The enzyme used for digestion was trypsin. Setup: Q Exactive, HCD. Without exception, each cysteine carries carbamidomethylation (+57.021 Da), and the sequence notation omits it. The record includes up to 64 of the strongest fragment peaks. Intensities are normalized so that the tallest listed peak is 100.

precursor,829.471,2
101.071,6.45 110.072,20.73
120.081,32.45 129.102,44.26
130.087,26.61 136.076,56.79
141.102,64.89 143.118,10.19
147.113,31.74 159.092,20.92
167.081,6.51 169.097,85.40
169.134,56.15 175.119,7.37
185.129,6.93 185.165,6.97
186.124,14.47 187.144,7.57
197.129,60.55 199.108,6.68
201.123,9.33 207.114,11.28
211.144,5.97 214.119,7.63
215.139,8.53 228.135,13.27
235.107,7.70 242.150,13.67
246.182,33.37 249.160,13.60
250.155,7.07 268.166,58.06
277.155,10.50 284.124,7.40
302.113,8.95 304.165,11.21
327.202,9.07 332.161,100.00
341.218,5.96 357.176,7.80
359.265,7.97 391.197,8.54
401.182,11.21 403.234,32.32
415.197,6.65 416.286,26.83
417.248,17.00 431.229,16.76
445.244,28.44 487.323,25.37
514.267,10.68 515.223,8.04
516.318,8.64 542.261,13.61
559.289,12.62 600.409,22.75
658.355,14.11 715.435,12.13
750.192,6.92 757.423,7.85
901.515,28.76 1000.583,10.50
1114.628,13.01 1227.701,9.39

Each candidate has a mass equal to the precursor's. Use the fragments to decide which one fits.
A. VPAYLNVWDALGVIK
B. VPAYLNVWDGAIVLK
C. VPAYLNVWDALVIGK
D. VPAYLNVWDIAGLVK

It's D: VPAYLNVWDIAGLVK.

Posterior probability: 99%
Peaks accounted for:
m/z 147.113: y1
m/z 246.182: y2
m/z 359.265: y3
m/z 416.286: y4
m/z 487.323: y5
m/z 600.409: y6
m/z 715.435: y7
m/z 901.515: y8
m/z 1000.583: y9
m/z 1114.628: y10
m/z 1227.701: y11
m/z 197.129: b2
m/z 268.166: b3
m/z 431.229: b4
m/z 658.355: b6
m/z 757.423: b7
m/z 129.102: y1-H2O
m/z 130.087: y1-NH3
m/z 250.155: b3-H2O
m/z 169.134: a2
m/z 403.234: a4
m/z 141.102: internal PA-CO
m/z 169.097: internal PA
m/z 185.129: internal IA
m/z 186.124: internal NV-CO
m/z 207.114: internal AY-CO
m/z 214.119: internal NV
m/z 228.135: internal LN
m/z 235.107: internal AY
m/z 242.150: internal IAG
m/z 249.160: internal YL-CO
m/z 277.155: internal YL
m/z 302.113: internal WD
m/z 327.202: internal LNV
m/z 332.161: internal PAY
m/z 341.218: internal AGLV
m/z 357.176: internal DIAG
m/z 391.197: internal YLN
m/z 401.182: internal VWD
m/z 415.197: internal WDI
m/z 445.244: internal PAYL
m/z 514.267: internal VWDI
m/z 515.223: internal NVWD
m/z 559.289: internal PAYLN
m/z 136.076: immonium Y
m/z 159.092: immonium W